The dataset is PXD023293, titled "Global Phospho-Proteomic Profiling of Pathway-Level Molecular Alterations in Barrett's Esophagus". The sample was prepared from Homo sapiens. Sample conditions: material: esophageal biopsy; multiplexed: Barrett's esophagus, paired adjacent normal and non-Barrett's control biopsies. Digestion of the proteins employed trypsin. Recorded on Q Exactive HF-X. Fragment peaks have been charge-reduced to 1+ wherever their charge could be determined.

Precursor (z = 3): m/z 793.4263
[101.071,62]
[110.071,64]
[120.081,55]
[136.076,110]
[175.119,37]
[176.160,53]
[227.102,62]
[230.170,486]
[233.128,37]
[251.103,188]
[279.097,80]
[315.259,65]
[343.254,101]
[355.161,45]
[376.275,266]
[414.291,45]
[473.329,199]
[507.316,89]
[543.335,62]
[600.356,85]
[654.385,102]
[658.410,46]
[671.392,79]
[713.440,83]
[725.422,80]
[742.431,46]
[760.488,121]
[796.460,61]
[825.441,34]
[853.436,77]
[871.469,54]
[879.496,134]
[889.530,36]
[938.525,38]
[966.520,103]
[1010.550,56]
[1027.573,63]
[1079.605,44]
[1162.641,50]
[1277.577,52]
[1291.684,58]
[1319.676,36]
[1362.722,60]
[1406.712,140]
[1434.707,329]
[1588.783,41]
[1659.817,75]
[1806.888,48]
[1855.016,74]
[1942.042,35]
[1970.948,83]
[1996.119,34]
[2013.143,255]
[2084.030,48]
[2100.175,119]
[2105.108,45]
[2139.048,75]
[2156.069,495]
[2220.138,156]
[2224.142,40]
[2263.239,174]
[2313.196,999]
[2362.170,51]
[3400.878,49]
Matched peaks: 376.28 (y1), 760.49 (y4), 889.53 (y5), 2013.14 (y12), 2100.18 (y13), 2263.24 (y14), 279.10 (b2), 1996.12 (y12-NH3), 251.10 (a2), 136.08 (imm. Y), 230.17 (tag ion)
Suggested sequence: DYSPYYK(+229.16)TIEELRDK(+229.16) (confidence 0.70)